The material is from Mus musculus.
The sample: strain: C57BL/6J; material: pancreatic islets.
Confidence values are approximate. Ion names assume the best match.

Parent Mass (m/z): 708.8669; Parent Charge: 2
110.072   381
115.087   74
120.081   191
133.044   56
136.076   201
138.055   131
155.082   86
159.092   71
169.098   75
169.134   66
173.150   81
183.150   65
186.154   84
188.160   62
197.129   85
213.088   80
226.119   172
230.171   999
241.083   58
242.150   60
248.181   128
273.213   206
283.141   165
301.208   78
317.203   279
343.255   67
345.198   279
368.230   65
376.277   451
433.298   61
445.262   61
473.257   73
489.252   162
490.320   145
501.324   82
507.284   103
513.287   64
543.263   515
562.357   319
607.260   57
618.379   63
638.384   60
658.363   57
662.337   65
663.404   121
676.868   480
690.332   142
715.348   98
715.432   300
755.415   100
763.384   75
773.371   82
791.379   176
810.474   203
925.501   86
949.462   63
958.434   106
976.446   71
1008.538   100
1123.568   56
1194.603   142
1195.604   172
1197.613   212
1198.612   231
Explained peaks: {"y1+": 376.28, "y2+": 562.36, "y3+": 663.40, "y4+": 810.47, "y5+": 925.50, "b1+": 345.20, "b3+": 607.26, "y6-CH4SO+": 1008.54, "b3-CH4SO+": 543.26, "b4-CH4SO+": 690.33, "b5-CH4SO+": 791.38, "a1+": 317.20, "precursor-CH4SO++": 676.87, "F immonium": 120.08, "W immonium": 159.09, "cleaved tag": 230.17}
Best match: (+229.16)-DM(+15.99)N(+0.98)FTWK(+229.16)
Estimated confidence: 99%
Modified residues: a TMT 6/10/11-plex tag on the N-terminus, oxidation on M2, deamidation on N3 and a TMT 6/10/11-plex tag on K7 | Chemical formula: C59[13C]8H99N11[15N]2O18S | Error: +2.2 ppm | Backbone bonds with an ion: 6 of 6 | Neutral mass: 1415.719 Da | Residues whose order the peaks leave open: none